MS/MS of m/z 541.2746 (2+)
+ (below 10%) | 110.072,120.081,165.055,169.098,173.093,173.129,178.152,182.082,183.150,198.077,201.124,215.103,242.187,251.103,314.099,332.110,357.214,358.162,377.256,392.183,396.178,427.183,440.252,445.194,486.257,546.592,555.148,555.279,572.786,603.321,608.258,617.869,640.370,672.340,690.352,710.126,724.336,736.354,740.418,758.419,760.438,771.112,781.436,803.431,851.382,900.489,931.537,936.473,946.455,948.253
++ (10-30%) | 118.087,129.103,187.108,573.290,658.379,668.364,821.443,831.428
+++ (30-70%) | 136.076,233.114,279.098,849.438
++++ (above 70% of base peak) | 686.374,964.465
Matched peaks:
118.087,y1
233.114,y2
396.178,y3
242.187,b2
357.214,b3
486.257,b4
573.290,b5
686.374,b6
849.438,b7
964.465,b8
215.103,y2-H2O
555.279,b5-H2O
668.364,b6-H2O
831.428,b7-H2O
946.455,b8-H2O
658.379,a6
821.443,a7
936.473,a8
173.129,int SI-CO
201.124,int SI
251.103,int YD-CO
279.098,int YD
314.099,int DES-H2O
332.110,int DES
358.162,int LDE
392.183,int IYD
445.194,int LDES
136.076,Imm-Y
Peptide call: KLDESIYDV
Confidence: 99%
Mods: none
Molecular formula: C48H76N10O18
Mass error: +0.7 ppm
Matched intensity: 79%
Backbone bonds with an ion: 7 of 8
Taxon: Homo sapiens
Neutral mass: 1080.535 Da

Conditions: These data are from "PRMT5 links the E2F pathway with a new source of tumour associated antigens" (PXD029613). The sample comes from Homo sapiens. HLA class I complexes immunoprecipitated with W6/32 antibody, eluted with acetic acid, peptides separated on ProSwift RP-1S into two pooled fractions (even/odd), label-free, Orbitrap Fusion Lumos. Recorded for this sample: strain: HCT116; material: colon cancer cells. Digestion protocol: none (no protease). Recorded on Orbitrap Fusion Lumos.